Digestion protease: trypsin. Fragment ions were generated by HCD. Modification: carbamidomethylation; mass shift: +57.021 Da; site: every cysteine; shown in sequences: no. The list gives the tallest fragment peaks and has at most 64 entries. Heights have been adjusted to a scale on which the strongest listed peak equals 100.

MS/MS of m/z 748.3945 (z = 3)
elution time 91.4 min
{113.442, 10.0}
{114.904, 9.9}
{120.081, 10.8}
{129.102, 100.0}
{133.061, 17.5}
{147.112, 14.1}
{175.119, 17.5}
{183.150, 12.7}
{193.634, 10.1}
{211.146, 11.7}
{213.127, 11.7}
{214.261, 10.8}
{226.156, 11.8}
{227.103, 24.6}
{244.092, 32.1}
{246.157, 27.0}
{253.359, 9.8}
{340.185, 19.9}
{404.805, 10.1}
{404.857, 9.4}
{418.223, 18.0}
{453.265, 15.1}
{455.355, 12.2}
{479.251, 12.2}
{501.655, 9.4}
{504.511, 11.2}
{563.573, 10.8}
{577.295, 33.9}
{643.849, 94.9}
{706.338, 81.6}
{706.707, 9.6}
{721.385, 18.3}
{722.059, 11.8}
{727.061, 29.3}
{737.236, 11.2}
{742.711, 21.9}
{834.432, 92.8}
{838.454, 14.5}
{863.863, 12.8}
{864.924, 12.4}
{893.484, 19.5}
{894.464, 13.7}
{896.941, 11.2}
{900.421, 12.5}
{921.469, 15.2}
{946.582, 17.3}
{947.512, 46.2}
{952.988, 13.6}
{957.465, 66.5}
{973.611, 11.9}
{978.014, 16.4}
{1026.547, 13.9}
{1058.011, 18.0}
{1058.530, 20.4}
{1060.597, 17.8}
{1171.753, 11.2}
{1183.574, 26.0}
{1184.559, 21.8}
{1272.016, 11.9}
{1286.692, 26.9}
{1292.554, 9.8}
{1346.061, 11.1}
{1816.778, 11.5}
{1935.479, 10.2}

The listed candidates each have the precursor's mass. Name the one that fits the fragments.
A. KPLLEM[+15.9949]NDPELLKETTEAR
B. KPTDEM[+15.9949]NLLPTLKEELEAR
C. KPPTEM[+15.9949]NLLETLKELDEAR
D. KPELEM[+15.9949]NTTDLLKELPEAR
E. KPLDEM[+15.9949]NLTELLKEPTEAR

A

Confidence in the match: 90%
Peak assignments: y1+ 175.119 | internal PL-CO 183.150 | internal PL 211.146 | b2+ 226.156 | internal PE 227.103 | y2+ 246.157 | internal PEL 340.185 | y5+ 577.295 | y11++ 643.849 | y6+ 706.338 | precursor-CH4SO+++ 727.061 | precursor-NH3+++ 742.711 | y7+ 834.432 | y8+ 947.512 | b8+ 957.465 | y9+ 1060.597 | b10+ 1183.574 | y11+ 1286.692